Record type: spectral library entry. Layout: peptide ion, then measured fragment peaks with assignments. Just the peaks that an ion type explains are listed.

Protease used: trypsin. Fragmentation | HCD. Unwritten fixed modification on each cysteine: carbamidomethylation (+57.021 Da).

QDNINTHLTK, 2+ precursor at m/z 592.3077
129.10 (1.00) y1-H2O
130.09 (0.61) y1-NH3
147.11 (0.98) y1
216.10 (0.15) a2
226.08 (0.13) b2-H2O
227.07 (0.20) b2-NH3
244.09 (0.19) b2
248.16 (0.36) y2
341.11 (0.32) b3-NH3
353.16 (0.16) NTH internal
361.25 (0.15) y3
403.19 (0.21) b7-H2O++
498.30 (0.16) y4
583.30 (0.51) precursor-H2O++
583.79 (0.33) precursor-NH3++
669.29 (0.14) b6-NH3
713.40 (0.62) y6
826.48 (0.20) y7
940.52 (0.23) y8
How sure: 99%